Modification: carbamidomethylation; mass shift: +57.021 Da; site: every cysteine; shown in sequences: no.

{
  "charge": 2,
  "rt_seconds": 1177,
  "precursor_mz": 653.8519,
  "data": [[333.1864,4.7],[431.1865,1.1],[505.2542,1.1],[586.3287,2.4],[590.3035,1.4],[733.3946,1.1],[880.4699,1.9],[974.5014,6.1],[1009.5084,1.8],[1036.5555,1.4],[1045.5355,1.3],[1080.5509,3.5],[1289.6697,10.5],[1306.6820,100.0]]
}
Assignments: 333.19 (y3 +ASR) | 1036.56 (y9) | 974.50 (b9) | 1045.54 (b10 +A) | 431.19 (y4-NH3) | 1306.68 (p)
Leading candidate: RGGVVQYVDASR
Match confidence: fairly confident
PTMs: none
Elemental formula: C55H91N19O18
Calculated mass: 1305.6789 Da
Share of listed intensity explained: 83%
Cleavages seen: 3 of 11
Protein's organism: Escherichia coli
Measured neutral mass: 1305.689 Da
Probable co-eluting peptide: KVAEFFGKEPR, charge 2, m/z 654.36; its peaks: 586.33 (y5) | 733.39 (y6) | 880.47 (y7) | 1009.51 (y8) | 1080.55 (y9)

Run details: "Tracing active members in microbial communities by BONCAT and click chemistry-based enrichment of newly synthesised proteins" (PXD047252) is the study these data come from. The study covers Saccharomyces cerevisiae and Escherichia coli str. K-12 substr. W3110. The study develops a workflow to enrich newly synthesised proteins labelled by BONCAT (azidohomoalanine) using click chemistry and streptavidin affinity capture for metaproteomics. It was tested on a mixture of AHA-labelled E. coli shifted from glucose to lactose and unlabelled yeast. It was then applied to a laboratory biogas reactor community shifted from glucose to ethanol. Ball-mill lysis, acetone or methanol/chloroform protein extraction, click-chemistry biotin tagging, enrichment on amino acid-blocked streptavidin beads with DTT elution, FASP tryptic digestion; nanoLC timsTOF Pro in PASEF mode. Sample conditions: extract: newly synthesised protein eluate (amino acid-blocked streptavidin beads). Digested with trypsin. Measurements were performed with Bruker Daltonics timsTOF series as the instrument.